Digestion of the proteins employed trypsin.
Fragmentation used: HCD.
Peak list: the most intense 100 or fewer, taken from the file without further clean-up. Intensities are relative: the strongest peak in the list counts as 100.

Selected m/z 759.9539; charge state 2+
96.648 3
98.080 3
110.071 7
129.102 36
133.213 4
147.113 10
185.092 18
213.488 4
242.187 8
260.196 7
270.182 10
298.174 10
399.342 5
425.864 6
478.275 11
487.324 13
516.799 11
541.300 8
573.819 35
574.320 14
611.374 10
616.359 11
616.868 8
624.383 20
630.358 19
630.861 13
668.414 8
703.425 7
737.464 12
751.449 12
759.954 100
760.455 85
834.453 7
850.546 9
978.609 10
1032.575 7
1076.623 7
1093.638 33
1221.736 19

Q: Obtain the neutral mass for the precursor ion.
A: It is 1517.893 Da, since (m/z − 1.00728) × 2 gives that value.

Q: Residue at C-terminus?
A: Lysine (K).

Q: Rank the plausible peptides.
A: [Acetyl]-AALKDQLIHNLLK - 99%

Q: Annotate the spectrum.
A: {"147.113": "y1", "260.196": "y2", "487.324": "y4", "624.383": "y5", "737.464": "y6", "850.546": "y7", "978.609": "y8", "1093.638": "y9", "1221.736": "y10", "611.374": "y10^2+", "703.425": "y12^2+", "185.092": "b2", "298.174": "b3", "541.300": "b5", "1032.575": "b9", "516.799": "b9^2+", "573.819": "b10^2+", "630.358": "b11^2+", "129.102": "y1-H2O", "242.187": "y2-H2O", "1076.623": "y9-NH3", "270.182": "a3", "751.449": "precursor-NH3^2+", "759.954": "precursor^2+", "478.275": "internal LIHN", "110.071": "imm. H", "574.320": "b10^2+ M+1", "630.861": "b11^2+ M+1", "760.455": "precursor^2+ M+1"}

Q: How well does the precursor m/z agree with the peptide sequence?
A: Theory gives m/z 759.9538; the error is then +0.2 ppm.

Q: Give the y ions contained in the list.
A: y1, y2, y4, y5, y6, y7, y8, y9, y10 and y12.

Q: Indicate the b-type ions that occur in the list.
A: b2, b3, b5, b9, b10 and b11.